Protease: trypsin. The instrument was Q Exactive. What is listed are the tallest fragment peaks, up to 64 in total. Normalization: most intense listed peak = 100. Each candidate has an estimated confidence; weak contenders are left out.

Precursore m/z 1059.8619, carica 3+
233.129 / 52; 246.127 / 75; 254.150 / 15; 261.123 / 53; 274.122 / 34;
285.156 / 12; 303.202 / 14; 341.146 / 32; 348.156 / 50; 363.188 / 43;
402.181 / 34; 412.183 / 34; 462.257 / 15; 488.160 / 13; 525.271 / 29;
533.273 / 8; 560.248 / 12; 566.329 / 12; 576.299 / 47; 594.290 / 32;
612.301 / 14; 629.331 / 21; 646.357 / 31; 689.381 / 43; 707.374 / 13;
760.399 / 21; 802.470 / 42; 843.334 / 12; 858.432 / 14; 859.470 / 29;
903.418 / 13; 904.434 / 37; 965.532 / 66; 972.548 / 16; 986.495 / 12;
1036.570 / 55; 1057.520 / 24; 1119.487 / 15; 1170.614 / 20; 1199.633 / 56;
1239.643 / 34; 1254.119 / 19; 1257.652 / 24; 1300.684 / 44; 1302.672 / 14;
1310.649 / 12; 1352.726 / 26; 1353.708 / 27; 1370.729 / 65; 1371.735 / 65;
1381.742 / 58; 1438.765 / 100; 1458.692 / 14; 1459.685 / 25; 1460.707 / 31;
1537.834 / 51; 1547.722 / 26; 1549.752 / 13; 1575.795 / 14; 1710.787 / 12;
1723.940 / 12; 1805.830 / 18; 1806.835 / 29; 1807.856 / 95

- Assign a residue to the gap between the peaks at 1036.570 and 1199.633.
  A residue mass of 163.063, that of tyrosine (Y), matches the observed gap of 163.063.

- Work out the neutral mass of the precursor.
  Using (m/z − 1.00728) × 3, the mass is 3176.564 Da.

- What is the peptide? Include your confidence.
  LKEQFPDQAISIPYSC[Carbamidomethyl]TYAYLLNVSEK
Assignment confidence: firm, 99%

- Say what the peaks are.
  233.129 PY-CO internal, 261.123 PY internal, 341.146 PDQ internal, 348.156 PYS internal, 363.188 y3, 412.183 PDQA internal, 462.257 y4, 525.271 PDQAI internal, 533.273 KEQF internal, 576.299 y5, 612.301 PDQAIS internal, 629.331 b11(2+), 646.357 b5, 689.381 y6, 802.470 y7, 858.432 b7, 904.434 y15(2+), 965.532 y8, 986.495 b8, 1036.570 y9, 1057.520 b9, 1170.614 b10, 1199.633 y10, 1239.643 b11-H2O, 1257.652 b11, 1300.684 y11, 1352.726 b12-H2O, 1353.708 b12-NH3, 1370.729 b12, 1371.735 b12 iso1, 1459.685 y25-H2O(2+), 1460.707 y12, 1547.722 y13, 1710.787 y14, 1807.856 y15
Looks chimeric with: C[Carbamidomethyl]LQSAIANAENNHNLDVDNLIVAEAWVGK, charge 3, m/z 1060.19; its peaks: 274.122 b2, 303.202 y3, 402.181 b3, 560.248 b5, 760.399 y7, 859.470 y8, 972.548 y9